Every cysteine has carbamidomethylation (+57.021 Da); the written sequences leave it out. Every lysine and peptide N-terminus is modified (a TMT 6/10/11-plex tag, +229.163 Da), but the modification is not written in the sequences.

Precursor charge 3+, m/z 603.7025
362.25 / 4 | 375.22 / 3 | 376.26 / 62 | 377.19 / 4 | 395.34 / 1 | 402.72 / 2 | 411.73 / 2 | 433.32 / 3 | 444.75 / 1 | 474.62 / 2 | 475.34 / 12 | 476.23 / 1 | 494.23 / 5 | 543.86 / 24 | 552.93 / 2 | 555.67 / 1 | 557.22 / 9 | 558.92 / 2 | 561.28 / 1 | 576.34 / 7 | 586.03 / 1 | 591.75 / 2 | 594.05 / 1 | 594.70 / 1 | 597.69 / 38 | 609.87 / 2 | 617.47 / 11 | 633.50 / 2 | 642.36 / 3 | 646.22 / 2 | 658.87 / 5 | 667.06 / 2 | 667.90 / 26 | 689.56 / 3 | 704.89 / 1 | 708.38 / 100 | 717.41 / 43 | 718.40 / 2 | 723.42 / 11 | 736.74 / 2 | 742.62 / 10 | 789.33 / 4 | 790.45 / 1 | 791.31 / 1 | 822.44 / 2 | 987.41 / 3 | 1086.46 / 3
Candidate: VYLADPVVFTVK
Certainty: 99%
Chemical formula: C82[13C]8H143N15[15N]2O21 | Theoretical neutral mass: 1808.0854 Da | Cleavages seen: 5 of 11 | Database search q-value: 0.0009 | Protein's organism: Mus musculus | Precursor neutral mass: 1808.086 Da | Order not shown by the fragments: V1-V7
Matched peaks:
- y4^2, 362.25
- y1, 376.26
- y1 iso1, 377.19
- y5^2, 411.73
- y2, 475.34
- y2 iso1, 476.23
- b7^2, 494.23
- b8^2, 543.86
- y3, 576.34
- precursor-H2O^3, 597.69
- b9^2, 617.47
- b10-H2O^2, 658.87
- b10^2, 667.90
- b11-H2O^2, 708.38
- b11^2, 717.41
- y4, 723.42
- b7, 987.41
- b8, 1086.46

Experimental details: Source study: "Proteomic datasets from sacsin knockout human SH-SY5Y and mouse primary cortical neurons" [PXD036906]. Species: Mus musculus. The peptides result from digestion with trypsin. Fragmented by CID. Fragments were measured at unit resolution, so match them within 0.5 m/z.